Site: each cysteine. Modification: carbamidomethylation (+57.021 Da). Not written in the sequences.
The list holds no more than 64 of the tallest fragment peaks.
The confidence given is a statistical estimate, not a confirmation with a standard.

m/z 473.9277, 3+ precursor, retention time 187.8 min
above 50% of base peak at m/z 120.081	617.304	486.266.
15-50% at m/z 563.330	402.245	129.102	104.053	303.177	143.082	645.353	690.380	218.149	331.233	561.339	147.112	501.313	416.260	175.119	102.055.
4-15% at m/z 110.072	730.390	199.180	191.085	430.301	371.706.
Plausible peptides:
  TRIDMLEMVLAK [firm, 99%]
Elemental formula: C61H110N16O18S2; Precursor mass error: -0.9 ppm; Bond coverage: 8 of 11; Species: Pseudomonas putida; Observed mass: 1418.761 Da; Residues the ladder does not order: T1-D4
Marked peaks: E immonium (102.055); M immonium (104.053); y1-H2O (129.102); y1 (147.112); y2 (218.149); y3 (331.233); y4 (430.301); b4 (486.266); y5 (561.339); b5 (617.304); y6 (690.380); b6 (730.390)
Looks chimeric with: MFRPLPIFIGAR, charge 3, m/z 473.28; its peaks: y1 (175.119); y3 (303.177); y4 (416.260); y5 (563.330); b5 (645.353)

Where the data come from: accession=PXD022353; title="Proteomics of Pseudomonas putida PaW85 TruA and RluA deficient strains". The sample was obtained from Pseudomonas putida KT2440. Experimental condition: strain: PaW85 (KT2440 isogenic); material: whole cells; genotype: truA deletion; medium: M9 glucose + casamino acids; time: mid-log phase. The peptides result from digestion with trypsin. Mass spectrometer used: LTQ Orbitrap XL.